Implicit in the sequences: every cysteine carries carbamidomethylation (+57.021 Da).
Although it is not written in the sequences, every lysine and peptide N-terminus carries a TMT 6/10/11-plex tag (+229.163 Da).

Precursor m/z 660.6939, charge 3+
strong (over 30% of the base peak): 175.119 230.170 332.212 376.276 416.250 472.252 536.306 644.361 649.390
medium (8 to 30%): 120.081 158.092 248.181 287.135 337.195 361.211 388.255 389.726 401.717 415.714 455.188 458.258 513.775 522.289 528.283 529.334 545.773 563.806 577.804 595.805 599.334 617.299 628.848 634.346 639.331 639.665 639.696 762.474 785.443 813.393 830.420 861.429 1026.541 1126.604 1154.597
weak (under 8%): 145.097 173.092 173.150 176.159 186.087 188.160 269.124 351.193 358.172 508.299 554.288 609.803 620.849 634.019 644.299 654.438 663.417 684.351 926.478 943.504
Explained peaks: 376.28 = y1, 536.31 = y2, 649.39 = y3, 762.47 = y4, 351.19 = b4²⁺, 830.42 = b5, 415.71 = b5²⁺, 943.50 = b6, 472.25 = b6²⁺, 545.77 = b7²⁺, 609.80 = b8²⁺, 684.35 = b4-NH3, 813.39 = b5-NH3, 926.48 = b6-NH3, 1026.54 = b7-CH4SO, 1154.60 = b8-CH4SO, 230.17 = tag ion
Call: ERGEELM[Oxidation]QILCK
Estimated confidence: 0.98
Mods: oxidation on M7
Monoisotopic mass: 1979.0586 Da
Precursor mass error: +0.7 ppm
Matched intensity: 39%
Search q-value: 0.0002
Organism: Rattus norvegicus
Precursor neutral mass: 1979.060 Da
Residues whose order the peaks leave open: E1-E4

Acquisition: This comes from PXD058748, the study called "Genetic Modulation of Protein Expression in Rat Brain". The sample under study is from Rattus norvegicus. The sample: material: whole brain. Protein digestion was performed with trypsin. The measurements used Orbitrap Fusion as the mass spectrometer and HCD for fragmentation.